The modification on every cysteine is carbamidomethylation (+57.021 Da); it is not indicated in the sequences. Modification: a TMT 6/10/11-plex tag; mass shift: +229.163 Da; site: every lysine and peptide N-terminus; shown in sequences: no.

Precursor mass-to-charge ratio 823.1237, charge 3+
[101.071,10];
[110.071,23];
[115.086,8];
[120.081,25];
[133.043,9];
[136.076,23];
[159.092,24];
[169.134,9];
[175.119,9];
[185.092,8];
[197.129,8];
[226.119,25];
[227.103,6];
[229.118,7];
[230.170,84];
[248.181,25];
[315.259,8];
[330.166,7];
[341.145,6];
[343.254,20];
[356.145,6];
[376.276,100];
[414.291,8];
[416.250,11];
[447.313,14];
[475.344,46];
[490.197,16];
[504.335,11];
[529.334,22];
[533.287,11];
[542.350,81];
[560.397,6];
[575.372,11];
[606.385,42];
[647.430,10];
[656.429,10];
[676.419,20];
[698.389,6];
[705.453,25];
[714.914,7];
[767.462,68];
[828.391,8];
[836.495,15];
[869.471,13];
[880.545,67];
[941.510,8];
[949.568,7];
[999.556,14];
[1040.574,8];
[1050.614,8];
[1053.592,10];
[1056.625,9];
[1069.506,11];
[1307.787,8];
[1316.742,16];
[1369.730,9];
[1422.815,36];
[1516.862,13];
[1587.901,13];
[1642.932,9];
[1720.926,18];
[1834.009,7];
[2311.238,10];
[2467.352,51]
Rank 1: LAQPQICTIDVYMVMVK
Confidence: 99%
Alternatives: -
PTMs: only the fixed ones | Chemical formula: C105[13C]8H189N23[15N]2O29S3 | Calculated mass: 2466.3454 Da | Intensity explained: 60% | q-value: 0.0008 | Organism: Homo sapiens | Residues the ladder does not order: P4-Q5, T8-D10
Peak assignments: immonium Q = 101.071 | immonium C(cam) = 133.043 | immonium Y = 136.076 | int QP = 226.119 | int ID = 229.118 | tag ion = 230.170 | a1 = 315.259 | int TID = 330.166 | b1 = 343.254 | y1 = 376.276 | b2 = 414.291 | y2 = 475.344 | int CTID = 490.197 | b3 = 542.350 | y3 = 606.385 | y4 = 705.453 | b5 = 767.462 | y5 = 836.495 | b6 = 880.545 | y6 = 999.556 | b7 = 1040.574 | b10 = 1369.730 | parent = 2467.352

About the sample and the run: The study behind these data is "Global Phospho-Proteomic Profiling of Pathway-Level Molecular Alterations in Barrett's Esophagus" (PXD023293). The sample was prepared from Homo sapiens. Experimental condition: material: esophageal biopsy; multiplexed: Barrett's esophagus, paired adjacent normal and non-Barrett's control biopsies. Proteins were proteolysed with trypsin. Tandem mass spectra were obtained on Q Exactive HF-X. Processing: isotope clusters collapsed and converted to charge 1; other peaks left as measured.